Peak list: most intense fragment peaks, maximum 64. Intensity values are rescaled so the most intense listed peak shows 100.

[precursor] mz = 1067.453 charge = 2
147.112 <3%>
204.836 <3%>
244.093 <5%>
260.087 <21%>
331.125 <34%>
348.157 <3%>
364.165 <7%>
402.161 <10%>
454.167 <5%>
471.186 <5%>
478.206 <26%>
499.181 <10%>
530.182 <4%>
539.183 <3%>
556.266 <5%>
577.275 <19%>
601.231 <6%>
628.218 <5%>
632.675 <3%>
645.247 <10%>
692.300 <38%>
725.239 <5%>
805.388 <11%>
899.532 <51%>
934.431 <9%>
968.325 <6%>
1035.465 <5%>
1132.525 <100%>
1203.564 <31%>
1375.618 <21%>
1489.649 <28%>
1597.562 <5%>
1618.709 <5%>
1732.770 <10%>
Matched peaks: 147.112 y1 | 364.165 y3 | 478.206 y4 | 577.275 y5 | 692.300 y6 | 805.388 y7 | 934.431 y8 | 1035.465 y9 | 1132.525 y10 | 1203.564 y11 | 1375.618 y13 | 1489.649 y14 | 1618.709 y15 | 260.087 b2 | 331.125 b3 | 402.161 b4 | 645.247 b6 | 499.181 b5-NH3 | 628.218 b6-NH3 | 244.093 internal-D(cam)A
Best match: SD(cam)AANENGDAPTEIDVNGC(cam)K
Reliability: 65%
Lower-ranked matches: (cam)-SDAANENGDAPTEIDVNGC(cam)K (confidence 10%)
Positional isomers that this scan does not fully resolve.
Precursor neutral mass: 2132.891 Da

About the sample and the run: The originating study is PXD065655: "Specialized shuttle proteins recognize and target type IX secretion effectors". The sample analysed here came from Flavobacterium johnsoniae. Recorded for this sample: strain: CJ1827 (streptomycin-resistant derivative of ATCC 17061); material: cell lysate; medium: Casitone Yeast Extract (CYE); extract: anti-GFP co-immunoprecipitation after DSSO cross-linking. enzyme=trypsin. Spectra from Q Exactive Plus. These are deconvoluted peaks, so an ion of higher charge, the precursor included, can appear at its 1+ m/z.